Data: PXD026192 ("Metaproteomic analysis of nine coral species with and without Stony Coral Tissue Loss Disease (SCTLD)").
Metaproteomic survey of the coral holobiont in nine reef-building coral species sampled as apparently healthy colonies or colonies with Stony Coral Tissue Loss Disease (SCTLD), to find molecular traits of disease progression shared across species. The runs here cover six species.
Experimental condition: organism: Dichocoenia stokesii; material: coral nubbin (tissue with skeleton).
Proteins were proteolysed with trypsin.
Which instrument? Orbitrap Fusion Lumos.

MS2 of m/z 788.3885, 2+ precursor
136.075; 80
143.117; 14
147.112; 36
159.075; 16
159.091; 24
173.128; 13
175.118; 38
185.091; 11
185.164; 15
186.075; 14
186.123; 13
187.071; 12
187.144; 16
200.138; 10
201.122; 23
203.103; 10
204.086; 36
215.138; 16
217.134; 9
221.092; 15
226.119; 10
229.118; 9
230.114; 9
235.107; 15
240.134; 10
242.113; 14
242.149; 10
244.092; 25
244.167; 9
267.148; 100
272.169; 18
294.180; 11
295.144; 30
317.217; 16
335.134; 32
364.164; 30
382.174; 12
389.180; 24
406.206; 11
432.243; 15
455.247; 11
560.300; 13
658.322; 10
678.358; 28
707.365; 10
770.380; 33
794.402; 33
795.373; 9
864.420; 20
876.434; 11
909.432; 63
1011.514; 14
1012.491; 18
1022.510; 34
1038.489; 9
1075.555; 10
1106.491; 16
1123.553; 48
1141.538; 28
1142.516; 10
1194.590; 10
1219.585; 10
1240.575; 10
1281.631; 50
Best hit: HFPATIDSFQDAVK
Confidence in the match: 0.90
PTMs: none
Formula: C72H106N18O22
Error: -6.6 ppm
Backbone bonds with an ion: 10 of 13
Precursor neutral mass: 1574.762 Da
Residues the ladder does not order: H1-P3, A12-V13
Interpreted peaks: y(1) 147.11, y(3) 317.22, y(4) 432.24, y(5) 560.30, y(6) 707.37, y(7) 794.40, y(8) 909.43, y(9) 1022.51, y(10) 1123.55, y(11) 1194.59